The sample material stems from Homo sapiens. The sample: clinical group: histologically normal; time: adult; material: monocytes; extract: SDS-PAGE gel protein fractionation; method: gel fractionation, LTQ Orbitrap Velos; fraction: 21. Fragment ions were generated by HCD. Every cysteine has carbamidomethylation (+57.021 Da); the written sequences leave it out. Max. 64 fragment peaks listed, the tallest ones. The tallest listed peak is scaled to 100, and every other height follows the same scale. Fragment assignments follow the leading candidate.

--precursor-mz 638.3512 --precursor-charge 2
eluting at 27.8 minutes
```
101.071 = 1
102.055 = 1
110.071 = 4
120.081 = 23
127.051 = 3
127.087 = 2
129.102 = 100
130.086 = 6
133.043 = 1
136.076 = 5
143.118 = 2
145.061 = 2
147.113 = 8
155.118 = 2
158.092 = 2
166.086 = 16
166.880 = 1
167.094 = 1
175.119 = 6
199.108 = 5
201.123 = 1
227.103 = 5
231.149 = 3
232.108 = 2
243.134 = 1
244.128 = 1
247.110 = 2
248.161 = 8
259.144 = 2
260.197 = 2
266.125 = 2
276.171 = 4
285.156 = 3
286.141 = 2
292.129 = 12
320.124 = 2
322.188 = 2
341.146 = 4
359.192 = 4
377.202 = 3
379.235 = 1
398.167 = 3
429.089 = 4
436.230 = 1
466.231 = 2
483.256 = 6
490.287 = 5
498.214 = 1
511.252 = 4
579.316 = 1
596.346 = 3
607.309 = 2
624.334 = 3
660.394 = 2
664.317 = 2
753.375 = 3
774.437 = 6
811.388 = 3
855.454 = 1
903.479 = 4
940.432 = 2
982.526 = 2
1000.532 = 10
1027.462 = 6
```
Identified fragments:
147.113	y_1
248.161	y_2
377.202	y_3
490.287	y_4
660.394	y_6
774.437	y_7
903.479	y_8
1000.532	y_9
276.171	b_2
129.102	y_1-H2O
130.086	y_1-NH3
359.192	y_3-H2O
322.188	y_6-NH3 2+
982.526	y_9-H2O
259.144	b_2-NH3
285.156	internal NGL
341.146	internal PEN
398.167	internal PENG
511.252	internal PENGL
624.334	internal PENGLL
102.055	immonium E
120.081	immonium F
Assignment: FKPENGLLETK
Confidence in the match: confident, 99%
Mods: none; Precursor mass error: +0.6 ppm; Intensity explained: 62%; Cleavages seen: 8 of 10; Source protein: Vitamin K-dependent protein S (PROS1, P07225); Species: Homo sapiens; Precursor neutral mass: 1274.688 Da